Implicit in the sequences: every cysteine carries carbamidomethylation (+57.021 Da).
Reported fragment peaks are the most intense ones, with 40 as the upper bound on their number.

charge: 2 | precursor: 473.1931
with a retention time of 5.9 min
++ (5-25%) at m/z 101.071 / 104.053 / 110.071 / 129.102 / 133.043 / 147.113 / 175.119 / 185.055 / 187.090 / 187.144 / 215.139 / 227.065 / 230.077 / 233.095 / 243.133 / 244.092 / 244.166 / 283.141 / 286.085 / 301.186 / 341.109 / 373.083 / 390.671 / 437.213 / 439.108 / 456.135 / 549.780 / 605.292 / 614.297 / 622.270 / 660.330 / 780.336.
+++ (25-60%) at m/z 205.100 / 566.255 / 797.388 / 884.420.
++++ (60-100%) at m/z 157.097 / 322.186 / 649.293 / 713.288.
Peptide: TMM[Oxidation]EDFR
ID confidence: almost certain, 99%
Modified residues: oxidation on M3 | Molecular formula: C38H60N10O14S2 | Monoisotopic mass: 944.3732 Da | Mass error: -1.6 ppm | Matched intensity: 48% | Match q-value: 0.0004 | Precursor neutral mass: 944.372 Da | Order taken from the database: T1-M2
Fragment ions: 649.293 is y5-CH4SO | 322.186 is y2 | 713.288 is y5 | 205.100 is a2 | 566.255 is y4 | 175.119 is y1 | 437.213 is y3 | 104.053 is Imm-M | 780.336 is y6-CH4SO | 233.095 is b2

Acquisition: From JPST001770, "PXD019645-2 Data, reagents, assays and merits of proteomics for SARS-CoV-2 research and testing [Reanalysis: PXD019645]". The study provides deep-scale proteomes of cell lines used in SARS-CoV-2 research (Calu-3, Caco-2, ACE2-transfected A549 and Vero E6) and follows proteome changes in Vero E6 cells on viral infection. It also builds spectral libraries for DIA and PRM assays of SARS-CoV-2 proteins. Proteins were digested with trypsin. Measurements were performed with Orbitrap Fusion Lumos as the instrument.